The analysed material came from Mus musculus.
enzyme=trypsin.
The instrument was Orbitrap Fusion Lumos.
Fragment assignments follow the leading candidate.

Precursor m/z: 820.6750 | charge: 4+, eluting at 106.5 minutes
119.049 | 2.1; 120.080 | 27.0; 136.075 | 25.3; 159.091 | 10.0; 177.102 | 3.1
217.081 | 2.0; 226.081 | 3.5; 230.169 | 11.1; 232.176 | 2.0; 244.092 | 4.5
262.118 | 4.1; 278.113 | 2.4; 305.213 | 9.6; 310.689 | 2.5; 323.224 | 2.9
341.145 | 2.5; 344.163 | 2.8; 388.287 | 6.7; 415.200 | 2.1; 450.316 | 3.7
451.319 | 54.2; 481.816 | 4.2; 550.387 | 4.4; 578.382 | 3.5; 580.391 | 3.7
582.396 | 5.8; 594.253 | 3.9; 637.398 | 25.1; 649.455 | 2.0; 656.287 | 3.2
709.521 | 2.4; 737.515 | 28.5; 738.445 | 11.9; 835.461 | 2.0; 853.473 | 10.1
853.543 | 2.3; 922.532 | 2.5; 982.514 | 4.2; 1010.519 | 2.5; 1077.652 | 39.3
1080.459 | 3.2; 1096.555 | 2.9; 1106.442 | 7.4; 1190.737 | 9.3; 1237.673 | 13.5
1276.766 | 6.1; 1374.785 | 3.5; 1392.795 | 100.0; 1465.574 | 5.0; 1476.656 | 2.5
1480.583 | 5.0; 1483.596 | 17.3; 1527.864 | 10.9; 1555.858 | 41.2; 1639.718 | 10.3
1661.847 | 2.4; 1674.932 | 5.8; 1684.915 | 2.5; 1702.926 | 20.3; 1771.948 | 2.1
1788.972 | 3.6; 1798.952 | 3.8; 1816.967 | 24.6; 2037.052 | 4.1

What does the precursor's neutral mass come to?
3278.671 Da, where the mass equals 4 times (m/z − 1.00728).

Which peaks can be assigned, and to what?
451.319 = y1 +K[TMTpro], 637.398 = y2 +W, 738.445 = y3 +T, 853.473 = y4 +D, 982.514 = y5 +E, 1096.555 = y6 +N, 737.515 = b1 +[TMTpro]-K[TMTpro], 481.816 = b4^2+ +PGA, 1077.652 = b5 +D, 1190.737 = b6 +L, 1392.795 = b8 +SD, 1555.858 = b9 +Y, 1702.926 = b10 +F, 1816.967 = b11 +N, 2037.052 = b13 +YG, 310.689 = y2-NH3^2+, 835.461 = y4-H2O, 1374.785 = b8-H2O, 1684.915 = b10-H2O, 1798.952 = b11-H2O, 1010.519 = b13-NH3^2+, 709.521 = a1, 1527.864 = a9, 1674.932 = a10, 1788.972 = a11, 217.081 = internal-DT, 226.081 = internal-NE-H2O, 244.092 = internal-NE, 262.118 = internal-FN, 278.113 = internal-NY, 341.145 = internal-PGAD, 120.080 = imm(F), 136.075 = imm(Y), 159.091 = imm(W), 305.213 = tag ion

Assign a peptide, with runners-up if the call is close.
{"[TMTpro]-K[TMTpro]PGADLSDYFNYGFNEDTWK[TMTpro]": "99%"}

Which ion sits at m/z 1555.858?
m/z 1555.858 is identified as b9, representing the first 9 residues (KPGADLSDY), charge 1+.

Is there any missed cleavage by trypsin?
No missed sites.